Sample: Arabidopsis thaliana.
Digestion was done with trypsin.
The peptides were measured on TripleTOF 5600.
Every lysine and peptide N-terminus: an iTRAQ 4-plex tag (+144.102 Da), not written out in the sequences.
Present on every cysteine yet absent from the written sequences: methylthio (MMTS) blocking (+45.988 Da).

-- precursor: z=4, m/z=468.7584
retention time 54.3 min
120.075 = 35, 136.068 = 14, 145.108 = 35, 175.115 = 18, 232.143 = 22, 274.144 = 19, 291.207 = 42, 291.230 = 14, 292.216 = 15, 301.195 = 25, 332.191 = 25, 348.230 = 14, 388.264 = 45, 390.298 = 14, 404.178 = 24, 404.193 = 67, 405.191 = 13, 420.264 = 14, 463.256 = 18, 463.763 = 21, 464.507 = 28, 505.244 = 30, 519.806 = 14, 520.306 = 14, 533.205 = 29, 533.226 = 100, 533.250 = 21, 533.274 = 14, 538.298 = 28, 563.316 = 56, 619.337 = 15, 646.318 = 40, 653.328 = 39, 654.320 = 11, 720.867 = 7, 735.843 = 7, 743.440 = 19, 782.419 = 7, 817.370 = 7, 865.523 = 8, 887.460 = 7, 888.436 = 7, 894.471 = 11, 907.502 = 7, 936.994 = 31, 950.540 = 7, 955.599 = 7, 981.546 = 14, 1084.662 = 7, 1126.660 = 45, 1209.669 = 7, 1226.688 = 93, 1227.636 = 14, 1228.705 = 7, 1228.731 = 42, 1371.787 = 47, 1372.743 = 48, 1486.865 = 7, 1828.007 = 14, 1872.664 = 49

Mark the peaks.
{"175.115": "y1+", "538.298": "y4+", "653.328": "y5+", "463.256": "y6++", "519.806": "y7++", "563.316": "y8++", "1226.688": "y9+", "232.143": "b1+", "404.193": "b3+", "533.226": "b4+", "646.318": "b5+", "907.502": "y6-H2O+", "1209.669": "y9-NH3+", "464.507": "precursor-NH3++++", "145.108": "tag ion", "520.306": "y7++ isotope"}

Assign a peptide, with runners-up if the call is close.
SGDELTSLKDYVTR (99%)